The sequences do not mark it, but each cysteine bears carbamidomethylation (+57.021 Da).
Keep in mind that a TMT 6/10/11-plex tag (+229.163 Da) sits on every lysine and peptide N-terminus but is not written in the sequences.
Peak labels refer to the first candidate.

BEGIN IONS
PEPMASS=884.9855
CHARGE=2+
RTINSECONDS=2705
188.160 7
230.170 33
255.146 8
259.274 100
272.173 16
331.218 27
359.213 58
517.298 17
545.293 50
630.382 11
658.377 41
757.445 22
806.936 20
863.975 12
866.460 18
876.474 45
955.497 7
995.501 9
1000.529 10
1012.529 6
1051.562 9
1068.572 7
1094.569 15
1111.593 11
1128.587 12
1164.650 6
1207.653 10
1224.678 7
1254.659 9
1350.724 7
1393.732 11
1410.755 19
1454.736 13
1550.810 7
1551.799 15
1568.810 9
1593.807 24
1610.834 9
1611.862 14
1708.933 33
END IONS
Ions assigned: 230.170 -> cleaved tag | 255.146 -> y2-NH3 | 272.173 -> y2 | 331.218 -> a1 | 359.213 -> b1 | 517.298 -> a2 | 545.293 -> b2 | 630.382 -> a3 | 658.377 -> b3 | 757.445 -> b4 | 866.460 -> y7-NH3 | 876.474 -> precursor-NH3++ | 995.501 -> y8-NH3 | 1000.529 -> b6 | 1012.529 -> y8 | 1094.569 -> y9-NH3 | 1111.593 -> y9 | 1128.587 -> b7 | 1207.653 -> y10-NH3 | 1224.678 -> y10 | 1393.732 -> y11-NH3 | 1410.755 -> y11
Potential peptides:
- EWIVENQVNRPR (prob. 0.99)
Mods: only the fixed ones; Monoisotopic mass: 1767.9583 Da; Matched intensity: 60%; Backbone bonds with an ion: 7 of 11; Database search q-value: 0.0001; Taxon: Bacillus subtilis; Order taken from the database: E5-N6, V8-R10, P11-R12

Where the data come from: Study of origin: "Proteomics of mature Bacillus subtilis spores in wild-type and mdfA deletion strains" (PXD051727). The sample was obtained from Bacillus subtilis PY79. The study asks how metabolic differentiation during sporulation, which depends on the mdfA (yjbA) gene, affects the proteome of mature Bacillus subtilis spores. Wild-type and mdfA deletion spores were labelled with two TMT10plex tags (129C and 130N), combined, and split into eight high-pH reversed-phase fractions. Conditions of this sample: strain: PY79; material: mature spores; extract: high pH reversed-phase peptide fraction; fraction: 5. Cleavage enzyme: trypsin. The spectra were recorded on Orbitrap Fusion.